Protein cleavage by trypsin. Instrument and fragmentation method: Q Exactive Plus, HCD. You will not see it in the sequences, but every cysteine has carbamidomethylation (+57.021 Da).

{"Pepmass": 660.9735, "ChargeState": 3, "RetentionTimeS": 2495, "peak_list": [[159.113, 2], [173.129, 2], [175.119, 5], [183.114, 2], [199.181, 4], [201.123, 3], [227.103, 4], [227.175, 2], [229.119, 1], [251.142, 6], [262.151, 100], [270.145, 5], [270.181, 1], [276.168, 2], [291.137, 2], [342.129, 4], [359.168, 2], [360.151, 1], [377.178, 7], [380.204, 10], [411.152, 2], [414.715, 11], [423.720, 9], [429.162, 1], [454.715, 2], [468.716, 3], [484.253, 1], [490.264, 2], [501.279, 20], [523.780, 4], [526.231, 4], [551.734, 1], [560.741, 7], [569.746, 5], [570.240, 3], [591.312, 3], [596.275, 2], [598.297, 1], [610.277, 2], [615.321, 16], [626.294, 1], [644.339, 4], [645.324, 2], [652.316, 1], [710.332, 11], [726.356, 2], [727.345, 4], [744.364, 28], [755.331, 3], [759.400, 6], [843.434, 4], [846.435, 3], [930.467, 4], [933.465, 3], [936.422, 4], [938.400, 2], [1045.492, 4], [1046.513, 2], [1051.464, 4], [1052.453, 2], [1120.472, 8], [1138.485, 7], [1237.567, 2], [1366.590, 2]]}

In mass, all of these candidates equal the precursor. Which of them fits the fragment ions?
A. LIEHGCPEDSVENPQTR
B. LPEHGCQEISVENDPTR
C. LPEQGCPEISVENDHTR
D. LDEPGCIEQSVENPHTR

LIEHGCPEDSVENPQTR, candidate A.

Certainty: 99%
Fragment annotation:
175.119  y1+
199.181  a2+
201.123  internal VE-CO
227.103  internal PE
227.175  b2+
229.119  internal VE
251.142  y4++
276.168  y2+
342.129  internal PED
429.162  internal PEDS
468.716  b8++
484.253  y4-NH3+
501.279  y4+
526.231  b9++
560.741  b10-H2O++
569.746  b10++
598.297  y5-NH3+
610.277  b11-H2O++
615.321  y5+
710.332  b6+
726.356  y6-H2O+
727.345  y6-NH3+
744.364  y6+
843.434  y7+
930.467  y8+
936.422  b8+
1045.492  y9+
1120.472  b10-H2O+
1138.485  b10+
1366.590  b12+